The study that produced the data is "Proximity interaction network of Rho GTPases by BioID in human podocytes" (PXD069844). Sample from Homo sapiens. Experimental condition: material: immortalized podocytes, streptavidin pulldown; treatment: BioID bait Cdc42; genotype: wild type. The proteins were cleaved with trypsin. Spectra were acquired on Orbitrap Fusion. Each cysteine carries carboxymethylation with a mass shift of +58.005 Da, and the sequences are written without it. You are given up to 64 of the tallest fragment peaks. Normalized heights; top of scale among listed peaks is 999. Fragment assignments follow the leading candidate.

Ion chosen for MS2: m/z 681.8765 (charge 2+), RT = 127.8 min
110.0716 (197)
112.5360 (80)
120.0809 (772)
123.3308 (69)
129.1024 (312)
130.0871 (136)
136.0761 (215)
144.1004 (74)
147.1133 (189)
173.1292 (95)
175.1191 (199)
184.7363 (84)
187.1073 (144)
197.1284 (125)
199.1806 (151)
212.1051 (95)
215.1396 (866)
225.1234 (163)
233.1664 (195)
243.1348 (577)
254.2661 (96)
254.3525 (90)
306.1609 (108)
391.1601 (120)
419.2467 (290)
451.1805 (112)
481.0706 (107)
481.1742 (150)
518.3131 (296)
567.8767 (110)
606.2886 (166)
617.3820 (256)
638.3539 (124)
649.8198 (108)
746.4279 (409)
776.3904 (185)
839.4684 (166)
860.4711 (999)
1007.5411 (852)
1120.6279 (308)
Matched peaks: 175.1191 y1; 306.1609 y2; 419.2467 y3; 518.3131 y4; 617.3820 y5; 746.4279 y6; 860.4711 y7; 1007.5411 y8; 1120.6279 y9; 243.1348 b2; 225.1234 b2-H2O; 215.1396 a2; 391.1601 int. FNE; 120.0809 F immonium
Rank 1: ELLFNEVVIMR (confident)
Monoisotopic mass: 1361.7377 Da | Explained intensity: 63% | Bond coverage: 9 of 10 | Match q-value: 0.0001 | Measured neutral mass: 1361.738 Da